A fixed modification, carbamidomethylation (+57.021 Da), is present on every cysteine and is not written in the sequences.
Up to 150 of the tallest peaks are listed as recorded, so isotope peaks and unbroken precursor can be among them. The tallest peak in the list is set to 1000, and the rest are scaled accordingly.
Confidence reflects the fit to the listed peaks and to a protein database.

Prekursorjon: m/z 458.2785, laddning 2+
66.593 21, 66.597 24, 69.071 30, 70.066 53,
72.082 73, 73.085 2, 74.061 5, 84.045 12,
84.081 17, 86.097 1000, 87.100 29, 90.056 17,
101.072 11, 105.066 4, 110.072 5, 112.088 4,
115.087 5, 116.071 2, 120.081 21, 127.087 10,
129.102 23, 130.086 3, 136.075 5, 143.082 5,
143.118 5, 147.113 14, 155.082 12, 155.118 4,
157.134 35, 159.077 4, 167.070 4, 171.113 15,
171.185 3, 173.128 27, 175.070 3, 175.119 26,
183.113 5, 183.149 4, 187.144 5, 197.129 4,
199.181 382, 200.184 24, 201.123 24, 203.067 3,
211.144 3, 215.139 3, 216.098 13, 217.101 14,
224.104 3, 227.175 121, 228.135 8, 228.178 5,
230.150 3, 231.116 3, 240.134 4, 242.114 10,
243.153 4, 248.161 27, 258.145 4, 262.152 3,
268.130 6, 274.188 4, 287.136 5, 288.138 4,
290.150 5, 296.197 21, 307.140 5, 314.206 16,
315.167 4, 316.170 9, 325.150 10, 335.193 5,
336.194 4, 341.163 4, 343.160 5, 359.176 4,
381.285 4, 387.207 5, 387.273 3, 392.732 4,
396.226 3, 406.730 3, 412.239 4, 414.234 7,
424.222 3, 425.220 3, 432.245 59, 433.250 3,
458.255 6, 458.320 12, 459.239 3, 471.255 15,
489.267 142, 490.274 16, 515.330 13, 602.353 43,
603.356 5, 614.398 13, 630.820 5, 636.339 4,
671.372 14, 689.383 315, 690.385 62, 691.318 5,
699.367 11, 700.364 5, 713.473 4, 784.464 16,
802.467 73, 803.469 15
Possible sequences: {"ILSLGPSTK": "99%"}
Modified residues: none
Molecular formula: C41H74N10O13
Explained intensity: 82%
Protein match: Tetratricopeptide repeat protein (MXAN_2541, Q1D9B3)
Residues: 205-213
Species: Myxococcus xanthus
Observed mass: 914.542 Da
Order taken from the database: none
Labelled peaks: P immonium at 70.066, T immonium at 74.061, K-NH3 immonium at 84.081, L/I immonium at 86.097, L/I immonium isotope at 87.100, int. GP-CO at 127.087, y1-H2O at 129.102, y1-NH3 at 130.086, int. LG-CO at 143.118, y1 at 147.113, int. GP at 155.082, int. LG at 171.113, int. LS-CO at 173.128, int. LS-H2O at 183.113, a2 at 199.181, a2 isotope at 200.184, int. LS at 201.123, int. GPS-H2O at 224.104, b2 at 227.175, b2 isotope at 228.178, y2-H2O at 230.150, int. SLG-H2O at 240.134, int. GPS at 242.114, y2 at 248.161, int. SLG at 258.145, b3-H2O at 296.197, b3 at 314.206, y3 at 335.193, int. GPST at 343.160, y8-H2O 2+ at 392.732, y4-H2O at 414.234, y4 at 432.245, y4 isotope at 433.250, y5-H2O at 471.255, y5 at 489.267, y5 isotope at 490.274, y6 at 602.353, y6 isotope at 603.356, y7-H2O at 671.372, y7 at 689.383, y7 isotope at 690.385, y8 at 802.467, y8 isotope at 803.469

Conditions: The sample was taken from Myxococcus xanthus DK 1622. Proteolysis was carried out with trypsin. Acquired on Q Exactive.